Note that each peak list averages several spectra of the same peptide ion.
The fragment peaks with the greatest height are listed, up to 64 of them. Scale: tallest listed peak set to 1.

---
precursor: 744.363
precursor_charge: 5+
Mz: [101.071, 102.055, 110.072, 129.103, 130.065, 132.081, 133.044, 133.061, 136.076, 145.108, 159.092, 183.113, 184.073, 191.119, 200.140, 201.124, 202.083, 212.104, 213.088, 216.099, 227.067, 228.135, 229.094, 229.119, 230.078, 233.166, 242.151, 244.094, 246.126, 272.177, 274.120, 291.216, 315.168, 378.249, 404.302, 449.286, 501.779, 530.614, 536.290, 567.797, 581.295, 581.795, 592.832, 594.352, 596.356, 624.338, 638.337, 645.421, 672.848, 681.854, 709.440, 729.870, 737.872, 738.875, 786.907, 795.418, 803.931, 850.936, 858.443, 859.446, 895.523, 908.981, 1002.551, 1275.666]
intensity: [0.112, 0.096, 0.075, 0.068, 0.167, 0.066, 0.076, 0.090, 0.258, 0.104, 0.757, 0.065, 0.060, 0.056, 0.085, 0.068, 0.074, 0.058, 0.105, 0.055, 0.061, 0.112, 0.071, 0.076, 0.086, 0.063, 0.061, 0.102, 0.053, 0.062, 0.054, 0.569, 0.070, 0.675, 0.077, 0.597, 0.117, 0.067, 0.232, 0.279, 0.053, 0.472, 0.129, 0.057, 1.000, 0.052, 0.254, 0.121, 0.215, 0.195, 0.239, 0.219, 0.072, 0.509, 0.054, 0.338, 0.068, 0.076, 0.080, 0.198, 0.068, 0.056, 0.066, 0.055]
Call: (itraq4)-LK(itraq4)DENNC(cam)ISNLQVEDQGNC(cam)DTSWIFASK(itraq4)
How sure: 0.99
Modified residues: an iTRAQ 4-plex tag on the N-terminus, an iTRAQ 4-plex tag on K2, carbamidomethylation on C7, carbamidomethylation on C19 and an iTRAQ 4-plex tag on K28
Formula: C149[13C]9H249N42[15N]3O54S2
Matched intensity: 78%
Bond coverage: 15 of 27
Protein's organism: Plasmodium falciparum
Order not shown by the fragments: L1-D3, E4-N6, E14-S22
Explained peaks:
291.216,y1
378.249,y2
449.286,y3
596.356,y4
709.440,y5
895.523,y6
645.421,b3
1002.551,b6
501.779,b6++
581.795,b7++
1275.666,b8
638.337,b8++
681.854,b9++
738.875,b10++
795.418,b11++
859.446,b12++
908.981,b13++
672.848,b9-H2O++
729.870,b10-H2O++
786.907,b11-NH3++
850.936,b12-NH3++
183.113,int IS-H2O
184.073,int SN-H2O
200.140,int NL-CO
201.124,int IS
202.083,int SN
216.099,int EN-CO
228.135,int NL
229.094,int NN
229.119,int VE
242.151,int LQ
244.094,int EN
246.126,int C(cam)I-CO
274.120,int C(cam)I
315.168,int ISN
101.071,immonium Q
102.055,immonium E
133.044,immonium C(cam)
159.092,immonium W
145.108,cleaved tag

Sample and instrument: Taxonomy: Plasmodium falciparum. How were the ions fragmented? By HCD.